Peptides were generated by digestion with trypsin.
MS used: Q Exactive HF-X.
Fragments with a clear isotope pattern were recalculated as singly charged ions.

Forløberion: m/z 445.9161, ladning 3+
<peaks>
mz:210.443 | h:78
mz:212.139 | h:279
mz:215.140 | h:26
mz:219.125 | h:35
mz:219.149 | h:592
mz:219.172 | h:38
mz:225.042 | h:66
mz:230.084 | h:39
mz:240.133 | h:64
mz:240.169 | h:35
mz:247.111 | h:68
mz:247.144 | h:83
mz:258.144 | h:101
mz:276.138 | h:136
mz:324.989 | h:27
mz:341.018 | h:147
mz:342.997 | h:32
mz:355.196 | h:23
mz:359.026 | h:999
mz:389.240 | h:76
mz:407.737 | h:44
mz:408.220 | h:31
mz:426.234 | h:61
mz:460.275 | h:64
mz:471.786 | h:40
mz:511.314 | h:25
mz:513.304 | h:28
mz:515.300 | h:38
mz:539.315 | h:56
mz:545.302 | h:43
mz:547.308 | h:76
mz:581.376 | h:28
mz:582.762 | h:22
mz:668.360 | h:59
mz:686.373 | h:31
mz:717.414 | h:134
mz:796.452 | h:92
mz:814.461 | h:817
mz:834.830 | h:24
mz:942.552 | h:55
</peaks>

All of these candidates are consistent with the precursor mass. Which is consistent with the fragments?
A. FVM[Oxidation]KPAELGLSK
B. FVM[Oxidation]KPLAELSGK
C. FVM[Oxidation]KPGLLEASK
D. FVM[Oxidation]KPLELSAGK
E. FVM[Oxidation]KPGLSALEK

The peptide is FVM[Oxidation]KPGLSALEK (E). How many b and y ions match? 7 for A, 7 for B, 8 for C, 7 for D and 10 for E.

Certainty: 99%
Peak identities: 814.461 = y8, 219.149 = a2, 276.138 = internal M[Oxidation]K, 717.414 = y7, 258.144 = y2-H2O, 796.452 = y8-H2O, 247.144 = b2, 547.308 = y5, 389.240 = y3, 247.111 = internal VM[Oxidation], 460.275 = y4, 426.234 = internal PGLSA, 539.315 = internal PGLSAL, 942.552 = y9, 407.737 = y8^2, 545.302 = y10^2, 471.786 = y9^2, 513.304 = y10-CH4SO^2, 355.196 = internal PGLS